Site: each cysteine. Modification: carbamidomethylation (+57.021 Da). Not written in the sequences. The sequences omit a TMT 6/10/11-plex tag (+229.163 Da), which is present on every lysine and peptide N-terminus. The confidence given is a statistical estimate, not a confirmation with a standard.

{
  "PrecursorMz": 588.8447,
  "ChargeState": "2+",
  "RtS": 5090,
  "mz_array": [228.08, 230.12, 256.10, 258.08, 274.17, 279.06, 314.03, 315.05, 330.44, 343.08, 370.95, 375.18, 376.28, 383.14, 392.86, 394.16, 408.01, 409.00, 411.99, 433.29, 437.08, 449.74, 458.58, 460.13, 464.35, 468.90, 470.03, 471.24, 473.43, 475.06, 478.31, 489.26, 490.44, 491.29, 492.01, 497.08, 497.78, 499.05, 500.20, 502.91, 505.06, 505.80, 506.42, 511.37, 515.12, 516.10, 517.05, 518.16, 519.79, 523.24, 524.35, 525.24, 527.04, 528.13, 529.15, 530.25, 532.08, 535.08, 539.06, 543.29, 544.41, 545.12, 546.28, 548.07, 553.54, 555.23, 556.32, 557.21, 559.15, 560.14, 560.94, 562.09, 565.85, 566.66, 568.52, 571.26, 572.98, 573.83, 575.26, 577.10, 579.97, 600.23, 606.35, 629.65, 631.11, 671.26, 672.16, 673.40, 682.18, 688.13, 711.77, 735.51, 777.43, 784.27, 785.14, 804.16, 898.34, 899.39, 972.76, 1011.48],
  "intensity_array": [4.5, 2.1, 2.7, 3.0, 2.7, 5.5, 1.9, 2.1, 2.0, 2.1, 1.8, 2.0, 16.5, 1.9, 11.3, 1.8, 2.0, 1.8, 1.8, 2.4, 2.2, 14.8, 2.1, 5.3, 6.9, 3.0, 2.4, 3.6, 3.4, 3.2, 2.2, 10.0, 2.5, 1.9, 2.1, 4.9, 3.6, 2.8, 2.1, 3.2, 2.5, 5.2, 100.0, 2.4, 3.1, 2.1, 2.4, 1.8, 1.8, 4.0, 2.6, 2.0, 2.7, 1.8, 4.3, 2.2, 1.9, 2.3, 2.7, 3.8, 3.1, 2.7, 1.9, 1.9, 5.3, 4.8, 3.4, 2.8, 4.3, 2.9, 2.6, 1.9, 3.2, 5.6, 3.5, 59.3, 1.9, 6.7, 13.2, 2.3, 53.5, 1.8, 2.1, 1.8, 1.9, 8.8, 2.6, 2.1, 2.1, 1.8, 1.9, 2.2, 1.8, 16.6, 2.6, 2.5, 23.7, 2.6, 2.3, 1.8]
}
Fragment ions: y2 (279.06), y3 (392.86), y4 (506.42), y5 (577.10), b1 (343.08), b2 (471.24), b4 (671.26), b5 (784.27), b6 (898.34), y4-NH3 (489.26), a1 (315.05), p-H2O++ (579.97), y4-NH3 13C (490.44), b4 13C (672.16), b5 13C (785.14), b6 13C (899.39)
Best candidate: LQEALNLF (confidence 99%)
Elemental formula: C52[13C]4H90N11[15N]O15; Monoisotopic mass: 1175.6753 Da; Precursor error: -0.4 ppm; Share of listed intensity explained: 43%; Bond coverage: 6 of 7; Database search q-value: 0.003; Source protein: Guanine nucleotide-binding protein G(s) subunit alpha isoforms short (GNAS, P63092); Position in protein: 266-273; Organism: Homo sapiens; Observed mass: 1175.675 Da

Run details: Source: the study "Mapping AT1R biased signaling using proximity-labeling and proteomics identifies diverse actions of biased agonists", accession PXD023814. The sample was obtained from Homo sapiens. Sample conditions: material: cells (streptavidin-enriched proximity-labeled proteins); genotype: doxycycline-inducible AT1R-APEX overexpression; extract: biotin-streptavidin enrichment; method: TMT multiplexed labeling, Orbitrap. Enzyme used for proteolysis: trypsin. Fragmentation by CID. MS2 resolution: low (0.5 m/z tolerance).